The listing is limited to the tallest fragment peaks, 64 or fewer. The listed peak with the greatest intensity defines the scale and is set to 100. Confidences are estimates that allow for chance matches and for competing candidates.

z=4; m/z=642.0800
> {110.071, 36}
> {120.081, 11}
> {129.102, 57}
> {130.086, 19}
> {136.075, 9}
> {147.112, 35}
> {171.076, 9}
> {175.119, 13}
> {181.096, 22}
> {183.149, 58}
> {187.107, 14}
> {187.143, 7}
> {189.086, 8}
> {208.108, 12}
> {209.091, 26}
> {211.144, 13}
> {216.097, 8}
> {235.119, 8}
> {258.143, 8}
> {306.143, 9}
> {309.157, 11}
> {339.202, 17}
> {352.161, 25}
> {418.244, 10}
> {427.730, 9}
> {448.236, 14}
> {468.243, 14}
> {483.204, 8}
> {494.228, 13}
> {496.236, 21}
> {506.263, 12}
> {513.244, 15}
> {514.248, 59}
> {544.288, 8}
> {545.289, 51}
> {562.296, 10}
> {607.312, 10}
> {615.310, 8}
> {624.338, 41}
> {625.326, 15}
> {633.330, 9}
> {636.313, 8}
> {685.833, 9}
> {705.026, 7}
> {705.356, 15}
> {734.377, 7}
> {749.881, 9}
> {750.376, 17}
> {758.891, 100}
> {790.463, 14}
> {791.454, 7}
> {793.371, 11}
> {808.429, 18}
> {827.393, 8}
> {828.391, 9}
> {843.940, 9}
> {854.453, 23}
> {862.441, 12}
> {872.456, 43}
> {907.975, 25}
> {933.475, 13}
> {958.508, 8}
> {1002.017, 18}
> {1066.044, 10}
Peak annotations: 147.112: y1, 854.453: y7, 427.730: y7++, 352.161: b3, 483.204: b4, 685.833: b12++, 749.881: b13++, 129.102: y1-H2O, 130.086: y1-NH3, 513.244: y4-NH3, 827.393: b7-H2O, 828.391: b7-NH3, 187.107: a2, 110.071: imm H
What it could be:
* DVHMPKHPELADKNVPNLHVM[Oxidation]K [very likely, 90%]
Theoretical neutral mass: 2564.2992 Da; Precursor error: -3.2 ppm; Share of listed intensity explained: 24%; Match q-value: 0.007; Residues whose order the peaks leave open: D1-H3, P5-D12, N14-V15, P16-M21

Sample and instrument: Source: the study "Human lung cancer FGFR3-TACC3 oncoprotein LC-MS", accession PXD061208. The sample originates from Homo sapiens. Conditions of this sample: strain: A549; material: cell lysate immunoprecipitate; genotype: FGFR3 overexpression; extract: anti-FLAG immunoprecipitation. Peptides were produced with trypsin as the protease. Spectra were recorded on Orbitrap Exploris 480 using HCD fragmentation.